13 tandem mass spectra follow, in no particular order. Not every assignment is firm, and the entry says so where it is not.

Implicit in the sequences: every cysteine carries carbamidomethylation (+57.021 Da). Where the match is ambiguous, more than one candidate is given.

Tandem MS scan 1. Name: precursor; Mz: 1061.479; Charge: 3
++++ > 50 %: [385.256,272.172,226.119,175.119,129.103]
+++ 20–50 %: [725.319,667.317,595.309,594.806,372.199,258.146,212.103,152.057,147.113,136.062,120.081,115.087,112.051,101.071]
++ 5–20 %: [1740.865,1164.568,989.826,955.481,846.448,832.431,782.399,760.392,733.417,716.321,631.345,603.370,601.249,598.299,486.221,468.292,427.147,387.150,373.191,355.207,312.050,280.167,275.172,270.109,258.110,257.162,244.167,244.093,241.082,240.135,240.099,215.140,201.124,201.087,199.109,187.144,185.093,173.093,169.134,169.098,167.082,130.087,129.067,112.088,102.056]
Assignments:
ion	m/z
y1-H2O	129.103
b6-H3PO4	667.317
y1	147.113
b3	372.199
imm Q	101.071
y2-NH3	258.146
y1-NH3	130.087
y2-H2O	257.162
y16-H3PO4²⁺	846.448
y2	275.172
y5	631.345
b5	598.299
y6	760.392
imm R-NH3	112.088
imm E	102.056
Peptide matches:
#1 SQRPES[Phospho]PDREESS[Phospho]PPAQGVIIEDQLQK via the M+2 peak (prob. 0.55)
#2 SQRPESPDREES[Phospho]S[Phospho]PPAQGVIIEDQLQK via the M+2 peak (prob. 0.15)
#3 SQRPES[Phospho]PDREES[Phospho]SPPAQGVIIEDQLQK via the M+2 peak (prob. 0.15)
The fragments leave the site open.

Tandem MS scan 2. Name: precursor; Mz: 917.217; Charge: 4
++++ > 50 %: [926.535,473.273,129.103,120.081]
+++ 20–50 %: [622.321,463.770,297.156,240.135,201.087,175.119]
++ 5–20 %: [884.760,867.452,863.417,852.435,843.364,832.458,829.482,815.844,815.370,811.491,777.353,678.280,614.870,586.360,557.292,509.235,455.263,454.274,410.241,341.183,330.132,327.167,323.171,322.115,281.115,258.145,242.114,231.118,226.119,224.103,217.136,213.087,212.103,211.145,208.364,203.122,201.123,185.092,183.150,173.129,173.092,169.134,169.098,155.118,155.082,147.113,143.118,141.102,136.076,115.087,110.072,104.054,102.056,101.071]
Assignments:
ion	m/z
y1-H2O	129.103
y4	473.273
y9	926.535
y9²⁺	463.770
internal PAQ	297.156
internal PDPAQI	622.321
a2	203.122
y2-NH3	258.145
internal PDPAQ	509.235
y4-H2O	455.263
internal PAQI	410.241
imm Q	101.071
y1	147.113
imm E	102.056
b8	852.435
y5	586.360
internal VPGS	341.183
y8	829.482
internal PGS	242.114
b2	231.118
imm M	104.054
internal PGS-H2O	224.103
internal PTQ	327.167
Peptide matches:
#1 VMPDPAQIPLPESS[Phospho]PSKDEELSLVVPGSVLPTQK via the M+1 peak (prob. 0.35)
#2 VMPDPAQIPLPES[Phospho]SPSKDEELSLVVPGSVLPTQK via the M+1 peak (prob. 0.10)
#3 VMPDPAQIPLPESSPS[Phospho]KDEELSLVVPGSVLPTQK via the M+1 peak (prob. 0.05)
#4 VMPDPAQIPLPESSPSKDEELS[Phospho]LVVPGSVLPTQK via the M+1 peak (prob. 0.05)
The fragments leave the site open.

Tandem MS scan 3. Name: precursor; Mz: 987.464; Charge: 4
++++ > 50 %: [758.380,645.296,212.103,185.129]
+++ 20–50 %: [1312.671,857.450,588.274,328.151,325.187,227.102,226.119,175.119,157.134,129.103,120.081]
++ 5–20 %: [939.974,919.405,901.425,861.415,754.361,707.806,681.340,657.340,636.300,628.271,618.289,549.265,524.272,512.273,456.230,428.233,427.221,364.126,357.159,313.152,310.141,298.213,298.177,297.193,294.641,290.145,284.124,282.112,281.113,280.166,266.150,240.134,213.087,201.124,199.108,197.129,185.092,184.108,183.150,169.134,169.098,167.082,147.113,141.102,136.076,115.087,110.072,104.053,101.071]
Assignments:
ion	m/z
y6	645.296
y7	758.380
internal PN	212.103
b2	185.129
internal PQ	226.119
imm F	120.081
y5	588.274
y1	175.119
a2	157.134
internal PNI	325.187
y8	857.450
y12	1312.671
internal PE	227.102
internal PQM	357.159
internal MPNI	456.230
imm M	104.053
internal PV-CO	169.134
imm Q	101.071
internal PVT-H2O	280.166
internal SP-H2O	167.082
b3	298.213
internal PV	197.129
internal PD	213.087
internal PQMPNI	681.340
internal TP	199.108
internal PN-CO	184.108
internal PDA	284.124
internal SP	185.092
internal VT	201.124
y6-NH3	628.271
y5²⁺	294.641
internal PVTE	427.221
y2	290.145
internal SPQ	313.152
internal PVT	298.177
Peptide matches:
#1 AIIPET[Phospho]PVTEFEDTPVSPDASPQMPNIMVLGPSNDR via the M+2 peak (prob. 0.50)
#2 AIIPETPVTEFEDTPVS[Phospho]PDASPQMPNIMVLGPSNDR via the M+2 peak (prob. 0.15)
#3 AIIPETPVTEFEDT[Phospho]PVSPDASPQMPNIMVLGPSNDR via the M+2 peak (prob. 0.10)
#4 AIIPETPVTEFEDTPVSPDAS[Phospho]PQMPNIMVLGPSNDR via the M+2 peak (prob. 0.10)
The fragments leave the site open.

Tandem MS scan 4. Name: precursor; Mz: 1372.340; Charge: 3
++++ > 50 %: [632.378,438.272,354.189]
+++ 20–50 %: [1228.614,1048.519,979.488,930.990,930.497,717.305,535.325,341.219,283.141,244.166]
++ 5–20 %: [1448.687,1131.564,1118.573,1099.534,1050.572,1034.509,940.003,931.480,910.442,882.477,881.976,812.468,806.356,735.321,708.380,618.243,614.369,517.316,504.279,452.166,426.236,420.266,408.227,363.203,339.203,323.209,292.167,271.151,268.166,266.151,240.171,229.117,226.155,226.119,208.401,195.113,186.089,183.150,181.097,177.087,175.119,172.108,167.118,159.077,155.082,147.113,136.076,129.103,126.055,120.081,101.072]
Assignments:
ion	m/z
y6	632.378
y4	438.272
b3-H3PO4	354.189
y3	341.219
internal PGQ	283.141
y5	535.325
y19²⁺	979.488
b6-H2O	717.305
y2	244.166
y19-H3PO4²⁺	930.497
b7	806.356
internal PG	155.082
imm F	120.081
b3	452.166
internal PP	195.113
internal PPPA	363.203
y1-H2O	129.103
y8-H3PO4	812.468
b2	271.151
b7-H3PO4	708.380
y18-H3PO4²⁺ 13C	882.477
y5²⁺	268.166
b13	1448.687
internal PGIA	339.203
internal PGIAS	426.236
y2-H2O	226.155
y18-H3PO4²⁺	881.976
y3-H2O	323.209
y8	910.442
imm Q	101.072
b6	735.321
internal AS	159.077
internal PPP	292.167
b10-H2O	1099.534
internal PP-CO	167.118
internal QP	226.119
internal GQ	186.089
b5-H2O	618.243
y1	147.113
internal PPA	266.151
Peptide matches:
#1 RNT[Phospho]PSVAPLTSPFPGQPGIASPPPAGPFQQGAPT[Phospho]PPPPPK via the M+2 peak (prob. 0.85)

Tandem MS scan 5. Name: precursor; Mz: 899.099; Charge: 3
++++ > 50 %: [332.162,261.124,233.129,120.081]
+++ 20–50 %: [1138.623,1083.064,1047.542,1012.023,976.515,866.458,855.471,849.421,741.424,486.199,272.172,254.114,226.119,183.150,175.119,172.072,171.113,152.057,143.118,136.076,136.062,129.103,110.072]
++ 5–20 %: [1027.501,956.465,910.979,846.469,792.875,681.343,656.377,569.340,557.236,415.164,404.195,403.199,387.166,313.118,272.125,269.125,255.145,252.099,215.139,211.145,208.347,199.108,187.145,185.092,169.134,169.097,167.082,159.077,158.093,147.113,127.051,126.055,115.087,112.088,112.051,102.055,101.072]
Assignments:
ion	m/z
internal PYA	332.162
y1	175.119
y2	272.172
y20-H3PO4²⁺	1047.542
imm Y	136.076
y11	1138.623
y21-H3PO4²⁺	1083.064
y7	741.424
y19-H3PO4²⁺	1012.023
y8	855.471
b5-NH3	486.199
b2	172.072
y18-H3PO4²⁺	976.515
b3	269.125
y16-H3PO4²⁺	846.469
imm E	102.055
y17-H3PO4²⁺	910.979
b4-NH3	415.164
b3-NH3	252.099
y2-NH3	255.145
internal PYAA	403.199
y1-NH3	158.093
imm Q	101.072
imm R-NH3	112.088
b6-NH3	557.236
Peptide matches:
#1 GNPYAAAMESQRIS[Phospho]PSVNPASTLPR via the M+1 peak (prob. 0.70)
#2 GNPYAAAMES[Phospho]QRISPSVNPASTLPR via the M+1 peak (prob. 0.10)
The fragments leave the site open.

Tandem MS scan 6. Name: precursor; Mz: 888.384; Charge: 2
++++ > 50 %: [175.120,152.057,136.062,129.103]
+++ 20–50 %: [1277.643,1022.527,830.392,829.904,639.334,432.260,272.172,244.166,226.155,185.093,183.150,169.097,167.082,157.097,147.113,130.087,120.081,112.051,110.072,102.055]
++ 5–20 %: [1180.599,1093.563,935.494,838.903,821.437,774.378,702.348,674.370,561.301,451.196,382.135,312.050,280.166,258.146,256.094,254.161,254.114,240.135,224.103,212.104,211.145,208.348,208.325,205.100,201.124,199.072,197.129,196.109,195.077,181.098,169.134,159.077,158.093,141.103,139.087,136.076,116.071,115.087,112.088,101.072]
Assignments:
ion	m/z
y1-H2O	129.103
imm F	120.081
y1	147.113
y11	1277.643
a1	102.055
y11²⁺	639.334
y1-NH3	130.087
y3	432.260
y8	1022.527
y15-H3PO4²⁺	774.378
y9	1093.563
y10	1180.599
p-H3PO4²⁺	838.903
y6	821.437
y5	674.370
imm R-NH3	112.088
b3-H2O	256.094
y13-H3PO4²⁺	702.348
y4	561.301
y7	935.494
y2-H2O	258.146
a2	159.077
Peptide matches:
#1 EGSGS[Phospho]PSASNFLEREK via the M+1 peak (prob. 0.90)
#2 EGS[Phospho]GSPSASNFLEREK via the M+1 peak (prob. 0.10)
The fragments leave the site open.

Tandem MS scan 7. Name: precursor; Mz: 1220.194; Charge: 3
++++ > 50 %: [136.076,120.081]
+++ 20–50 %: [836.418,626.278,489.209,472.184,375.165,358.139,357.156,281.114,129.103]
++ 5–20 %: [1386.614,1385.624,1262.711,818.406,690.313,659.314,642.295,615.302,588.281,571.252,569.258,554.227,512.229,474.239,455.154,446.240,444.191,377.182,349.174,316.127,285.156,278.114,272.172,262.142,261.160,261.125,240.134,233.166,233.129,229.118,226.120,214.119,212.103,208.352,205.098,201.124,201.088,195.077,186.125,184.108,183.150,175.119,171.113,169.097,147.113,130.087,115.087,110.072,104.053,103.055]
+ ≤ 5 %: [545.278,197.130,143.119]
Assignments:
ion	m/z
imm F	120.081
imm Y	136.076
b3	375.165
y8	836.418
y1-H2O	129.103
b3-NH3	358.139
b3-H2O	357.156
b4-NH3	472.184
b4	489.209
y6	626.278
b2	212.103
b5-NH3	571.252
internal YN	278.114
b5	588.281
y3	349.174
y1	147.113
y5	569.258
b2-NH3	195.077
a2	184.108
b6-NH3	642.295
b6	659.314
internal NVA	285.156
y4	512.229
internal NV	214.119
internal GF	205.098
internal PY-CO	233.129
y2	262.142
y1-NH3	130.087
internal NV-CO	186.125
internal VA	171.113
y8-H2O	818.406
internal PY	261.125
imm M	104.053
internal YNV	377.182
y27-H3PO4²⁺	1385.624
internal VA-CO	143.119
Peptide matches:
#1 NPYNVAMSEYGGGYNYASRPGSTT[Phospho]GFPLGGYSDK via the M+1 peak (prob. 0.20)
#2 NPYNVAMSEYGGGYNYASRPGS[Phospho]TTGFPLGGYSDK via the M+1 peak (prob. 0.20)
#3 NPYNVAMSEYGGGYNYASRPGST[Phospho]TGFPLGGYSDK via the M+1 peak (prob. 0.20)
#4 NPYNVAMS[Phospho]EYGGGYNYASRPGSTTGFPLGGYSDK via the M+1 peak (prob. 0.15)
The fragments leave the site open.

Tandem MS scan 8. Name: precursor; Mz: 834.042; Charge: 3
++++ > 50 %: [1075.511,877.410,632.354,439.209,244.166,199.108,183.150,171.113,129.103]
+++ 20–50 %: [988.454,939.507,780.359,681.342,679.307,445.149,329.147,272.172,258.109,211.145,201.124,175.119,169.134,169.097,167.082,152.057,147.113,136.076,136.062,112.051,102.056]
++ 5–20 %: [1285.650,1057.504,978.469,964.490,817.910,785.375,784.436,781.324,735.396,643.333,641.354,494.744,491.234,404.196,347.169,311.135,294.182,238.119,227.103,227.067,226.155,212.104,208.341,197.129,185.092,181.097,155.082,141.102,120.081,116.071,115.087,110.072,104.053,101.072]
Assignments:
ion	m/z
y10	1075.511
y8	877.410
y2	244.166
y8²⁺	439.209
y1-H2O	129.103
y6	679.307
y1	147.113
y7	780.359
b3	329.147
b2	258.109
imm E	102.056
imm M	104.053
y12	1285.650
y10-H2O	1057.504
y2-H2O	226.155
y3	404.196
b3-H2O	311.135
y4	491.234
a1	101.072
y12²⁺	643.333
Peptide matches:
#1 QEAPS[Phospho]PTSSM[Oxidation]TPLPTPTSTSCPK via the M+2 peak (prob. 0.45)
#2 QEAPSPTSSM[Oxidation]T[Phospho]PLPTPTSTSCPK via the M+2 peak (prob. 0.20)
#3 QEAPSPTSS[Phospho]M[Oxidation]TPLPTPTSTSCPK via the M+2 peak (prob. 0.10)
#4 QEAPSPTS[Phospho]SM[Oxidation]TPLPTPTSTSCPK via the M+2 peak (prob. 0.05)
The fragments leave the site open.

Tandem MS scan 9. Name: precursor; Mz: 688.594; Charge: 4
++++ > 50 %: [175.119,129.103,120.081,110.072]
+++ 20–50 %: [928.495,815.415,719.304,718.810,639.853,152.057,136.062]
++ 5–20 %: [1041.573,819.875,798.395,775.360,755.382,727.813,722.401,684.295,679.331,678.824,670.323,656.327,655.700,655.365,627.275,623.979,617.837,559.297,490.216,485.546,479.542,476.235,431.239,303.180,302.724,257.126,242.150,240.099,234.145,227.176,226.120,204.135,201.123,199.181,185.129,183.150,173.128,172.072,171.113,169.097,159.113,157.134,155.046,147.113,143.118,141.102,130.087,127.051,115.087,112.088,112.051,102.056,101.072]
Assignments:
ion	m/z
y1	175.119
imm H	110.072
y6	815.415
y7	928.495
b14-NH3²⁺	719.304
b14-H2O²⁺	718.810
b14²⁺	727.813
y4	559.297
b12²⁺	627.275
y5-NH3	670.323
imm Q	101.072
y3	431.239
y6-NH3	798.395
y2	303.180
b13²⁺	684.295
internal AAN	257.126
imm R-NH3	112.088
a2	143.118
b3	242.150
b2	171.113
b9-H2O²⁺	490.216
b14³⁺	485.546
b16²⁺	819.875
b15-H2O²⁺	775.360
y8	1041.573
b14-H3PO4²⁺ 13C	679.331
b14-H3PO4²⁺	678.824
Peptide matches:
#1 GLAHHNS[Phospho]ISAANNSLAALLQQQQQR via the M+1 peak (prob. 0.50)
#2 GLAHHNSIS[Phospho]AANNSLAALLQQQQQR via the M+1 peak (prob. 0.45)
The fragments leave the site open.

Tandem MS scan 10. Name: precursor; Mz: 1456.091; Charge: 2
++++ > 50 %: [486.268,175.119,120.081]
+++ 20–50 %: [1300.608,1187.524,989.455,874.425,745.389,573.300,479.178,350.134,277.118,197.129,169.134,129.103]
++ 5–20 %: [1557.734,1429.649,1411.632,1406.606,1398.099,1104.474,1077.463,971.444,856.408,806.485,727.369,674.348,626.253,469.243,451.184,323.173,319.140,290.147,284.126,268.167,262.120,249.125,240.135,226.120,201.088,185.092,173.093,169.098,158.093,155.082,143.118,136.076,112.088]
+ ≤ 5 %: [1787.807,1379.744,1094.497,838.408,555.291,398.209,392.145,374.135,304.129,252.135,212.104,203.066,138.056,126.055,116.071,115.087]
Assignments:
ion	m/z
y1	175.119
imm F	120.081
y4	486.268
internal FE	277.118
y8	874.425
y5	573.300
internal PV-CO	169.134
internal PV	197.129
b4	479.178
y9	989.455
y7	745.389
b3	350.134
y12-H3PO4	1300.608
y11-H3PO4	1187.524
y6	674.348
y10	1104.474
y2	290.147
y13-H3PO4	1429.649
y1-NH3	158.093
b5	626.253
internal SP	185.092
y14-H3PO4	1557.734
y4-NH3	469.243
internal AT	173.093
imm R-NH3	112.088
internal EA	201.088
internal FE-CO	249.125
y7-H2O	727.369
y9-H2O	971.444
y8-H2O	856.408
a4	451.184
internal AT-H2O	155.082
b2	203.066
internal DFE	392.145
y5-H2O	555.291
y16-H3PO4	1787.807
internal DFE-H2O	374.135
y20-H3PO4²⁺	1094.497
Peptide matches:
#1 SDFEFN[Deamidated]GLDDDKELT[Phospho]DDEATSPVDR (prob. 0.65)
#2 SDFEFNGLDDDKELT[Phospho]DDEATSPVDR via the M+1 peak (prob. 0.25)
The 1 Da shift has two readings: isotope or deamidation.

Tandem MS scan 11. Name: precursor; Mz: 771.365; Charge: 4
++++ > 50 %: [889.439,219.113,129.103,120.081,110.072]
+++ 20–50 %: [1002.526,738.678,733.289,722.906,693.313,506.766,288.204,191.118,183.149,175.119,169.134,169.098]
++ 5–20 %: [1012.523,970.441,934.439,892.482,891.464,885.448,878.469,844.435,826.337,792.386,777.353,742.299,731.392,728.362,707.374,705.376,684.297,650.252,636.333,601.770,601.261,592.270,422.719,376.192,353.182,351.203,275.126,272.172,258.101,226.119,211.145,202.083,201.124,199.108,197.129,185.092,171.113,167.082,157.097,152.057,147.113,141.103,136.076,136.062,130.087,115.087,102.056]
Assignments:
ion	m/z
y8	889.439
imm H	110.072
y1	175.119
y6	693.313
b14-H2O²⁺	733.289
y9	1002.526
b16-H3PO4²⁺	777.353
b12²⁺	650.252
y17²⁺	891.464
b16²⁺	826.337
y3	376.192
b12-H3PO4²⁺	601.261
b19-H3PO4²⁺	934.439
y5	592.270
imm E	102.056
b14²⁺	742.299
y7	792.386
internal APSP	353.182
Peptide matches:
#1 S[Phospho]RRGS[Phospho]HATSGAAPSPAISNILPVTSESNR via the M+2 peak (prob. 0.20)
#2 S[Phospho]RRGSHATS[Phospho]GAAPSPAISNILPVTSESNR via the M+2 peak (prob. 0.15)
#3 SRRGS[Phospho]HATS[Phospho]GAAPSPAISNILPVTSESNR via the M+2 peak (prob. 0.15)
#4 SRRGSHAT[Phospho]S[Phospho]GAAPSPAISNILPVTSESNR via the M+2 peak (prob. 0.15)
The fragments leave the site open.

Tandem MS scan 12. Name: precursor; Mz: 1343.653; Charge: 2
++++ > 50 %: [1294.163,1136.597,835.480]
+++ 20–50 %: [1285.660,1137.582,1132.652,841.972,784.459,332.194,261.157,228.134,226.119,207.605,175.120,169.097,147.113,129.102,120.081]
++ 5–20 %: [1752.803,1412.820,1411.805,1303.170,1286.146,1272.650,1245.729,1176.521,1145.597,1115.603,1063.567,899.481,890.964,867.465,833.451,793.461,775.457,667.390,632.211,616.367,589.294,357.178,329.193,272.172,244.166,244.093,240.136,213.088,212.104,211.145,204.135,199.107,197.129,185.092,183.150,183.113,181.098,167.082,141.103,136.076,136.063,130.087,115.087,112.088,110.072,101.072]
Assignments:
ion	m/z
p-H3PO4²⁺	1294.163
y21-H3PO4²⁺	1136.597
y8	835.480
y15-H3PO4²⁺	784.459
y1	175.120
y11	1132.652
y16-H3PO4²⁺	841.972
internal PA	169.097
imm F	120.081
y6	667.390
y14-H3PO4 13C	1412.820
y2	272.172
internal PA-CO	141.103
y14-H3PO4	1411.805
y16²⁺	890.964
y3	329.193
y12	1245.729
b2-H2O	183.113
internal LP-CO	183.150
internal PT	199.107
internal LP	211.145
internal PT-H2O	181.098
imm Q	101.072
internal PV	197.129
y15²⁺	833.451
y17-H3PO4²⁺	899.481
b10	1176.521
imm R-NH3	112.088
Peptide matches:
#1 VTDFPTEDDRPS[Phospho]LPVTPAPIQGPR via the M+1 peak (prob. 0.99)

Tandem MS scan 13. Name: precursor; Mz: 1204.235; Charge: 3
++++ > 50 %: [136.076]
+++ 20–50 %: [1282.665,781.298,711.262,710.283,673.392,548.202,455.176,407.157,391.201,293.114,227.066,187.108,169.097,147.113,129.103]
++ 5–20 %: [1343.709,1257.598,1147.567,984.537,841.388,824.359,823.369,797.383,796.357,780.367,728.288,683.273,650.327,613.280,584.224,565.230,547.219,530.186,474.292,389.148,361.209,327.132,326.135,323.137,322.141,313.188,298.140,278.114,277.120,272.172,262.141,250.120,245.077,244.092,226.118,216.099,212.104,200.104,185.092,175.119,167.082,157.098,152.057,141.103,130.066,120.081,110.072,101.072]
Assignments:
ion	m/z
imm Y	136.076
y12	1282.665
internal YEN	407.157
y1-H2O	129.103
y6	673.392
b5-NH3	548.202
b6-H2O	710.283
b6-NH3	711.262
internal NYL	391.201
y1	147.113
b7	841.388
b6	728.288
b3	322.141
y9	984.537
y4	474.292
y2	262.141
y3	361.209
b7-NH3	824.359
internal YEN-H2O	389.148
b5-H2O	547.219
internal PSHSQI	650.327
imm H	110.072
b5	565.230
imm Q	101.072
internal AQL	313.188
b7-H2O	823.369
Peptide matches:
#1 SAYENYLLPSSSPST[Phospho]PSHSQIPNSPVDAQLVDK via the M+2 peak (prob. 0.20)
#2 SAYENYLLPSSS[Phospho]PSTPSHSQIPNSPVDAQLVDK via the M+2 peak (prob. 0.20)
#3 SAYENYLLPSSSPSTPSHS[Phospho]QIPNSPVDAQLVDK via the M+2 peak (prob. 0.15)
#4 SAYENYLLPSSSPSTPS[Phospho]HSQIPNSPVDAQLVDK via the M+2 peak (prob. 0.15)
The fragments leave the site open.

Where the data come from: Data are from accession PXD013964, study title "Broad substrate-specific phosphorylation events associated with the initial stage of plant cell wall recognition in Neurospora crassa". Species of origin: Neurospora crassa. The study asks how Neurospora crassa changes protein phosphorylation in the first minutes after sensing plant cell wall-related sugars. Sucrose-grown wild-type mycelium was starved briefly, then shifted for 2 min to D-galacturonic acid plus L-rhamnose, D-glucose, D-xylose, cellobiose or glucomannodextrins, or kept for 1 h without carbon, with 4 biological replicates. Global proteome and IMAC-enriched phosphoproteome were measured label-free. Enzymatic digestion was performed using trypsin. Instrument = Q Exactive.